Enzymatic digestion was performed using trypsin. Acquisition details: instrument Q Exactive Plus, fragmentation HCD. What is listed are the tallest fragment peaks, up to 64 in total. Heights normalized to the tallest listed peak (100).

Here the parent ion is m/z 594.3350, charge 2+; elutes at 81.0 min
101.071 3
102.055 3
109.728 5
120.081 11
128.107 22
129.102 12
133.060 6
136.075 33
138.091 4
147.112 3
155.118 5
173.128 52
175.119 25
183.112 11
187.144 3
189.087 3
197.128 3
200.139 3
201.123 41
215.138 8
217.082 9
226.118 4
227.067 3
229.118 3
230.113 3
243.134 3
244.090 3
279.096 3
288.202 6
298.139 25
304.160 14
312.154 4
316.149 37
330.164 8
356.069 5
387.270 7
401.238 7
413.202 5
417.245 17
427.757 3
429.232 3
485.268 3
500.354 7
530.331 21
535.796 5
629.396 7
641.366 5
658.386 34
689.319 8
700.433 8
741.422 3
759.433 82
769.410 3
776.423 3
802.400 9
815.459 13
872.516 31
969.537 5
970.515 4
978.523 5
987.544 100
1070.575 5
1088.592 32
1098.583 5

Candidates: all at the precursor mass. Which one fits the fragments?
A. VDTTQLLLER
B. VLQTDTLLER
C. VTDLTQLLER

C
Matched b and y ions by option: 7 for A, 5 for B and 12 for C.

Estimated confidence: 0.99
Interpreted peaks: immonium Q = 101.071, immonium E = 102.055, a2 = 173.128, y1 = 175.119, b2-H2O = 183.112, int(LT-CO) = 187.144, int(TD-CO) = 189.087, int(LT-H2O) = 197.128, b2 = 201.123, int(LT) = 215.138, int(TD) = 217.082, int(DL) = 229.118, int(TQ) = 230.113, int(LE) = 243.134, b3-H2O = 298.139, y2 = 304.160, int(TDL-H2O) = 312.154, b3 = 316.149, int(TDL) = 330.164, a4 = 401.238, y3 = 417.245, y7-H2O²⁺ = 427.757, b4 = 429.232, y8-H2O²⁺ = 485.268, y4 = 530.331, y9-H2O²⁺ = 535.796, y5-NH3 = 641.366, y5 = 658.386, y6-H2O = 741.422, y6 = 759.433, y7 = 872.516, y8-H2O = 969.537, y8-NH3 = 970.515, y8 = 987.544, y9-H2O = 1070.575, y9 = 1088.592